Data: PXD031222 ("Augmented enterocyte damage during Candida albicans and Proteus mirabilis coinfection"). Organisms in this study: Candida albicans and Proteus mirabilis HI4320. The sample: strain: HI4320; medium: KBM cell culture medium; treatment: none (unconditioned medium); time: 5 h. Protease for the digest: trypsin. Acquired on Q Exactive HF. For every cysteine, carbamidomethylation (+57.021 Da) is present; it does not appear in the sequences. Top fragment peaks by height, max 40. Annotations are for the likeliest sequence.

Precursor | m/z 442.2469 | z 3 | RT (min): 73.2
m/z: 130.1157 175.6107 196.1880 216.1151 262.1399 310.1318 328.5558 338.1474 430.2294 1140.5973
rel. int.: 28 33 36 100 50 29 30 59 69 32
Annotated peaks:
- y2+, 262.14
- b3+, 338.15
- y4+, 430.23
Putative IDs: {"EAHIIFAIPADK": 0.90}
Modifications: none | Formula: C62H97N15O17 | Precursor mass error: +0.1 ppm | Matched intensity: 38% | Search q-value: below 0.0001 | From protein: Cytosol non-specific dipeptidase (pepD, B4EUU6) | Protein positions: 261-272 | Order not fixed by the main ion series: E1-H3, I4-I8, P9-A10, D11-K12